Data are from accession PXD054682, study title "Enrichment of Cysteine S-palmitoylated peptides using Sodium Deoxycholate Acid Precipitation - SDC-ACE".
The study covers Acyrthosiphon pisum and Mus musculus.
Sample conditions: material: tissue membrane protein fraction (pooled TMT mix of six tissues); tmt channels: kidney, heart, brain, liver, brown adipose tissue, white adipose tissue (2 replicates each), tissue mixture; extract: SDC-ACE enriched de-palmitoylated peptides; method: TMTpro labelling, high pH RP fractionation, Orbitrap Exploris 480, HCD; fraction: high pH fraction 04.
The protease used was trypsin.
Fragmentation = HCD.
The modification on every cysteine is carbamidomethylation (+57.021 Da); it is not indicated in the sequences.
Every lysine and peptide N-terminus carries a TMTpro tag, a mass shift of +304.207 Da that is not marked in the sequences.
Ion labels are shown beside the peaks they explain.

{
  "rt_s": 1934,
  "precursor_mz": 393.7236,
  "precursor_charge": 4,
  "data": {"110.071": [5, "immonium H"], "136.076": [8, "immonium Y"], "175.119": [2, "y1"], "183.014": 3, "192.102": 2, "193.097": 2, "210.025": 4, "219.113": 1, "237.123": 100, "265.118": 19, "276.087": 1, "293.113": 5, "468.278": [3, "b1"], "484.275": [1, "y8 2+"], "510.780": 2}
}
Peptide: YHAVISEHRR (highly likely)
Modifications: only the fixed ones
Calculated monoisotopic mass: 1570.8653 Da
Precursor error: -0.0 ppm
Intensity explained: 12%
Bonds covered: 3 of 9
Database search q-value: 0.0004
Residues whose order the peaks leave open: A3-R9